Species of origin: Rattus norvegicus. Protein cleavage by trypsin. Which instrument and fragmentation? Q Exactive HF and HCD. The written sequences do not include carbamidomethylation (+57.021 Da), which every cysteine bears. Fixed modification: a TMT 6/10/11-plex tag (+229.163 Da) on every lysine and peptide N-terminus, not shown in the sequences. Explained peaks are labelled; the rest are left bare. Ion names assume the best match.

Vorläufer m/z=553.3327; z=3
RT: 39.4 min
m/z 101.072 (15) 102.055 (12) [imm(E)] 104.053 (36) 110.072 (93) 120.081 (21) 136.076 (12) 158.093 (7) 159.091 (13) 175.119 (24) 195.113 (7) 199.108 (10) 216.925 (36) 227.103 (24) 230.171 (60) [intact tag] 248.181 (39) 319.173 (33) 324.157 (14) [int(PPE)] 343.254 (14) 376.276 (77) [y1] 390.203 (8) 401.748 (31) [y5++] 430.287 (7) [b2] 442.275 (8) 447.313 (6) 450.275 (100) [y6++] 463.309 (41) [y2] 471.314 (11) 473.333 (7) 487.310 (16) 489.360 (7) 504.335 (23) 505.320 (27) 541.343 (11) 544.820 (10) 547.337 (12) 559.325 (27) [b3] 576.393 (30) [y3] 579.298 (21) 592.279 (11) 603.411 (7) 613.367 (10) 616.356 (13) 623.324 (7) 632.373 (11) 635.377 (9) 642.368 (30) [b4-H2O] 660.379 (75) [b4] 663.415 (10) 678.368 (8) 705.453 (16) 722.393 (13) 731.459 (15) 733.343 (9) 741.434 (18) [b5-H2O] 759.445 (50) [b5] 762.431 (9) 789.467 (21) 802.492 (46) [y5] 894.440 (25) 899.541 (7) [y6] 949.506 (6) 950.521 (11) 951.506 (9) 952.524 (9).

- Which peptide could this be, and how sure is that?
  SLETVPPEISK
How sure: 98%

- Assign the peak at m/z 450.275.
  m/z 450.275 is identified as y6++, representing the last 6 residues (PPEISK), charge 2+.

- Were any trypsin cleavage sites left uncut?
  None present.